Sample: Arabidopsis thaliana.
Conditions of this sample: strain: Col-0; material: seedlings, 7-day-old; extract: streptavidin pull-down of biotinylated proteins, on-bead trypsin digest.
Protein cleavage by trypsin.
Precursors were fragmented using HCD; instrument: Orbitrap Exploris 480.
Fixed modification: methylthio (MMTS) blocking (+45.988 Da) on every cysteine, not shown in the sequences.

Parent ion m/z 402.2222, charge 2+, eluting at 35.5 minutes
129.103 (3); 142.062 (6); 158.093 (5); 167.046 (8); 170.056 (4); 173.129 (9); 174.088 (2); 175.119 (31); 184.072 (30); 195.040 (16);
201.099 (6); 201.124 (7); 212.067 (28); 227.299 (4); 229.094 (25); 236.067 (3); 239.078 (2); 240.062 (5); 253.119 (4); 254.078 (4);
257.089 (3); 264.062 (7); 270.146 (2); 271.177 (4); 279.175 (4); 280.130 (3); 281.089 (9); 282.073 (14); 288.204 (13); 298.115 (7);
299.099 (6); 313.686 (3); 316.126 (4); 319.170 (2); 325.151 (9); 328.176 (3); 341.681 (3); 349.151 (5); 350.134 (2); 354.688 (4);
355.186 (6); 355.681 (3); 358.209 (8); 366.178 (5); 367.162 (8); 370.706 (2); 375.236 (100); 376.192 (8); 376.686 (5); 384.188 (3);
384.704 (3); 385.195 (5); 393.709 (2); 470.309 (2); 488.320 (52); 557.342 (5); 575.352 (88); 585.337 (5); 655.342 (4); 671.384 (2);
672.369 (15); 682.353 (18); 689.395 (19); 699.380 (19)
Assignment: NNSLSLR
Confidence: toss-up, 50%
Runners-up: NNSISLR (toss-up, 50%)
These differ only by I and L, which have the same mass.
Assigned peaks for the leading candidate:
158.09 → y1-17
173.13 → int(SL-28)
175.12 → y1
201.10 → a2
201.12 → int(SL)
212.07 → b2-17
229.09 → b2
271.18 → y2-17
279.18 → y5-18^2+
288.20 → y2
298.12 → b3-18
299.10 → b3-17
316.13 → b3
358.21 → y3-17
375.24 → y3
393.71 → parent-17^2+
470.31 → y4-18
488.32 → y4
557.34 → y5-18
575.35 → y5
671.38 → y6-18
672.37 → y6-17
689.40 → y6